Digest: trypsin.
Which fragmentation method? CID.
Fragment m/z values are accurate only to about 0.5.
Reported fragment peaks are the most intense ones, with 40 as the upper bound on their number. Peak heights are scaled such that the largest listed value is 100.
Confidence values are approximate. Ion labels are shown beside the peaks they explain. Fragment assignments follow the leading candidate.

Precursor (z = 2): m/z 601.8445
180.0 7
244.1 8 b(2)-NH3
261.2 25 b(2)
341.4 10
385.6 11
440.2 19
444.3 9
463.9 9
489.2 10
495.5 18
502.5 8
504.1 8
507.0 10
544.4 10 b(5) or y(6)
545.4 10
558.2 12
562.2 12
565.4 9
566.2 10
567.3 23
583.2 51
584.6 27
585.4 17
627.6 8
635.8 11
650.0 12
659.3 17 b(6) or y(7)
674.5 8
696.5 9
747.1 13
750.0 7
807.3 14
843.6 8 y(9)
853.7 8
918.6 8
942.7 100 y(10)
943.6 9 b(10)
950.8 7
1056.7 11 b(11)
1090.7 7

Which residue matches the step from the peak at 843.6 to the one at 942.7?
The gap is 99.1, which matches valine (V), residue mass 99.1.

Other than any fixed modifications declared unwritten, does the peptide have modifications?
Yes. To be listed: oxidation on M2.

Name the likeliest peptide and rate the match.
LM(ox)VALDVGGAIK
Chance of being right: 0.99

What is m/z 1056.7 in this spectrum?
The identity of the m/z 1056.7 peak is b(11): the first 11 residues (LMVALDVGGAI), charge 1+.

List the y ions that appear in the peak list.
y9 and y10.

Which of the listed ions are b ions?
b2, b10 and b11.

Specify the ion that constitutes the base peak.
The peak at m/z 942.7 comes from y(10), that is, the last 10 residues (VALDVGGAIK), charge 1+.